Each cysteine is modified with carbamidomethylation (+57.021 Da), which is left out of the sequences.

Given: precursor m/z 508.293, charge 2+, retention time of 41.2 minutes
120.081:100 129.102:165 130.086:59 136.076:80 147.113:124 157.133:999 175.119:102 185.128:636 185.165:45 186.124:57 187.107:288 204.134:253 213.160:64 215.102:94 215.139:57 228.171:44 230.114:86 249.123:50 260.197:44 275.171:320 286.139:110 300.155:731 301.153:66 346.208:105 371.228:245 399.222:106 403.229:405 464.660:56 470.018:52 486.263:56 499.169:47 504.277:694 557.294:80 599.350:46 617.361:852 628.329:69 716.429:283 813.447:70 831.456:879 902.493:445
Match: LADVLTGAAGK, probability 0.99
Calculated monoisotopic mass: 1014.5710 Da
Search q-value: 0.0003
Residues the ladder does not order: none
Ions assigned: 129.102: y1-H2O, 130.086: y1-NH3, 147.113: y1, 157.133: a2, 185.128: b2, 185.165: int VL-CO, 186.124: y2-H2O, 187.107: y2-NH3, 204.134: y2, 213.160: int VL, 215.102: int DV, 215.139: int LT, 230.114: int TGA, 275.171: y3, 286.139: int ADV, 300.155: b3, 301.153: int TGAA, 346.208: y4, 371.228: a4, 399.222: b4, 403.229: y5, 486.263: y6-H2O, 504.277: y6, 599.350: y7-H2O, 617.361: y7, 716.429: y8, 813.447: y9-H2O, 831.456: y9, 902.493: y10

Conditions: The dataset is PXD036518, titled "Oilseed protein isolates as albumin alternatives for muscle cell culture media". Sample conditions: organism: Brassica napus; material: rapeseed protein isolate; extract: alkaline extraction, acid precipitation, soluble at pH 7.2, ultrafiltration 3 kDa. The proteins underwent trypsin digestion. Precursors were fragmented using HCD; instrument: Orbitrap Exploris 480.